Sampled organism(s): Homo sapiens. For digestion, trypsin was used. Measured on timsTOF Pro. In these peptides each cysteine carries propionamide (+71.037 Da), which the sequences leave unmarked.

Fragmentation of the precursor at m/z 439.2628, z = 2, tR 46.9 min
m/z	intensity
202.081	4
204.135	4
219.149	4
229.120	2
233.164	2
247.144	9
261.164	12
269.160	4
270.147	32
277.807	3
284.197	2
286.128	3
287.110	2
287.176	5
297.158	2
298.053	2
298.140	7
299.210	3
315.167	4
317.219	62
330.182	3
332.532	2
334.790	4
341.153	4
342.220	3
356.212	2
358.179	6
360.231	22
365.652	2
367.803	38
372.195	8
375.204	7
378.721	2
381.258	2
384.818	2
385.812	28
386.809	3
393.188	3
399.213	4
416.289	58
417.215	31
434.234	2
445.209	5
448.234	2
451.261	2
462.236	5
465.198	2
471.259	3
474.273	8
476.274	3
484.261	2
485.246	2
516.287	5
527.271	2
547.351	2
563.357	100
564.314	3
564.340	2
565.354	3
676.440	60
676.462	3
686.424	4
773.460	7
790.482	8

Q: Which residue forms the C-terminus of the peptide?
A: Lysine, i.e. K.

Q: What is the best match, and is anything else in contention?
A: SNIFVIGK, high

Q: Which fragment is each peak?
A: {"y2+": 204.135, "y3+": 317.219, "y4+": 416.289, "y5+": 563.357, "y6+": 676.440, "y7+": 790.482, "b2+": 202.081, "b3+": 315.167, "b4+": 462.236, "y3-H2O+": 299.210, "y7-NH3+": 773.460, "b3-H2O+": 297.158, "b3-NH3+": 298.140, "b4-NH3+": 445.209, "int. FV-CO": 219.149, "int. FV": 247.144, "int. IFV": 360.231, "int. NIF": 375.204, "int. NIFV": 474.273}